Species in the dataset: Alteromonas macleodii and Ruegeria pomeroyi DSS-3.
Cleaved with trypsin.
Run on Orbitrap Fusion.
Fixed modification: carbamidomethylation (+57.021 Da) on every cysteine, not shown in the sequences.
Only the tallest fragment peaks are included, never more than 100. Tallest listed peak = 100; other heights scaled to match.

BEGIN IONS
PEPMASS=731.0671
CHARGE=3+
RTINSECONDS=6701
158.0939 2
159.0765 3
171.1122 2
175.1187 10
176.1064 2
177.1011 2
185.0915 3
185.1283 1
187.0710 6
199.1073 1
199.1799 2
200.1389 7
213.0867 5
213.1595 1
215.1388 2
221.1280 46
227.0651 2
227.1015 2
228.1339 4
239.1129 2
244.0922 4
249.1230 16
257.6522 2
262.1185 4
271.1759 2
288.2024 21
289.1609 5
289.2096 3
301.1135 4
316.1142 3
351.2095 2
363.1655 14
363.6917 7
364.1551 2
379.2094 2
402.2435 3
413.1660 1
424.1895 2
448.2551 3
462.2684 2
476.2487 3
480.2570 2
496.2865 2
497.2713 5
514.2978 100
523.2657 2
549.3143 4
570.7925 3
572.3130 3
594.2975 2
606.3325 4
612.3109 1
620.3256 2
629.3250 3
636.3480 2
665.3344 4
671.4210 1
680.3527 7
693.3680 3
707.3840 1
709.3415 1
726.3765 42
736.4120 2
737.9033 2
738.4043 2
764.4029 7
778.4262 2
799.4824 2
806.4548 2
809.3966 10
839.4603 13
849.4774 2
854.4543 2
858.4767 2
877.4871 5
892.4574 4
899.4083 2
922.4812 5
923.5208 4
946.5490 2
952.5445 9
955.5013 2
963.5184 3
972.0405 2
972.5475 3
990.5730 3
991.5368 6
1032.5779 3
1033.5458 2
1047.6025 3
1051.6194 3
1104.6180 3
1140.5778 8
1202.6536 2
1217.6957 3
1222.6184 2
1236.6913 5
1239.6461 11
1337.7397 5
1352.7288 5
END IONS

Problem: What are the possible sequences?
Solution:
#1 TFNIAGLHTGQVIIPDPELR - 99%

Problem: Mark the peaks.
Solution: 175.1187 (y1) | 288.2024 (y2) | 514.2978 (y4) | 257.6522 (y4++) | 629.3250 (y5) | 726.3765 (y6) | 363.6917 (y6++) | 839.4603 (y7) | 952.5445 (y8) | 1051.6194 (y9) | 1236.6913 (y11) | 1337.7397 (y12) | 737.9033 (y13++) | 858.4767 (y16++) | 972.0405 (y18++) | 249.1230 (b2) | 363.1655 (b3) | 476.2487 (b4) | 854.4543 (b8) | 955.5013 (b9) | 1140.5778 (b11) | 570.7925 (b11++) | 1239.6461 (b12) | 620.3256 (b12++) | 1352.7288 (b13) | 158.0939 (y1-NH3) | 271.1759 (y2-NH3) | 496.2865 (y4-H2O) | 497.2713 (y4-NH3) | 963.5184 (y18-NH3++) | 1222.6184 (b12-NH3) | 221.1280 (a2) | 448.2551 (a4) | 159.0765 (internal-TG) | 171.1122 (internal-GL) | 185.0915 (internal-PD-CO) | 185.1283 (internal-IA) | 199.1073 (internal-PE-CO) | 200.1389 (internal-NI-CO) | 213.0867 (internal-PD) | 213.1595 (internal-VI) | 227.1015 (internal-PE) | 228.1339 (internal-NI) | 239.1129 (internal-HT) | 262.1185 (internal-FN) | 379.2094 (internal-AGLH) | 738.4043 (y13++ 13C) | 972.5475 (y18++ 13C)

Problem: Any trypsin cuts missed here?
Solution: Missed sites: 0.

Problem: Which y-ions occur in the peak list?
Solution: y1, y2, y4, y5, y6, y7, y8, y9, y11, y12, y13, y16 and y18.

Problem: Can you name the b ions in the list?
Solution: b2, b3, b4, b8, b9, b11, b12 and b13.

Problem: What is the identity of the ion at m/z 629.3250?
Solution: The ion observed at m/z 629.3250 is y5. It represents the last 5 residues (DPELR), charge 1+.